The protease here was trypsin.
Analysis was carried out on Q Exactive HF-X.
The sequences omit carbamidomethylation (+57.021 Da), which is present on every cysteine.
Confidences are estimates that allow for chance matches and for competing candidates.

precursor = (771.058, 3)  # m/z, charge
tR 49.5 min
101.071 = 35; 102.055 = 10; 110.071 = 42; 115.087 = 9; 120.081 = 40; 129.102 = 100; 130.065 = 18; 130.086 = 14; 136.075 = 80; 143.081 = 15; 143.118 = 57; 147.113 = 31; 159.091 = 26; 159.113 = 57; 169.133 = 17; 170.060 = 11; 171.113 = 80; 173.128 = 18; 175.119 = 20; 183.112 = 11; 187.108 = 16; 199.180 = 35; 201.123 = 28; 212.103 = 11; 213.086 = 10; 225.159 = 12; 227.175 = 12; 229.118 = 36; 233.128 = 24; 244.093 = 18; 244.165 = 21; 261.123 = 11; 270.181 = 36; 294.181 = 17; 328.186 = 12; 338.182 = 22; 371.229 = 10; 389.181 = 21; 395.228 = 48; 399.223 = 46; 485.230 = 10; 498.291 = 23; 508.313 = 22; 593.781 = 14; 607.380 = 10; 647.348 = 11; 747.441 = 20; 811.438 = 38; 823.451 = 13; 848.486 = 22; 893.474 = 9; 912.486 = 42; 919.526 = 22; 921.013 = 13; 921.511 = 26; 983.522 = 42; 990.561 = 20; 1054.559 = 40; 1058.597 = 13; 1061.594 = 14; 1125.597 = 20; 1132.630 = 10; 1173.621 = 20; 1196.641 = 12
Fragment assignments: y1 +K at 147.113; y2 +F at 294.181; y3 +T at 395.228; y4 +I at 508.313; y5 +V at 607.380; y7 +GM[+15.9949] at 811.438; y8 +T at 912.486; y9 +A at 983.522; y10 +A at 1054.559; y11 +A at 1125.597; y12 +A at 1196.641; b2 +AV at 171.113; b3 +V at 270.181; b4 +E at 399.223; b5 +V at 498.291; y1-H2O at 129.102; y1-NH3 at 130.086; y7-CH4SO at 747.441; y8-CH4SO at 848.486; y9-CH4SO at 919.526; y10-CH4SO at 990.561; y11-CH4SO at 1061.594; y12-CH4SO at 1132.630; a2 at 143.118; a4 at 371.229; int VVE at 328.186; Q immonium at 101.071; E immonium at 102.055; F immonium at 120.081
Proposed sequence: AVVEVDESGTQAAAATGM[+15.9949]VITFK (0.99)
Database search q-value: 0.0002; Observed mass: 2310.152 Da; Stretches of unproven order: A1-V2, D6-Q11, G17-M18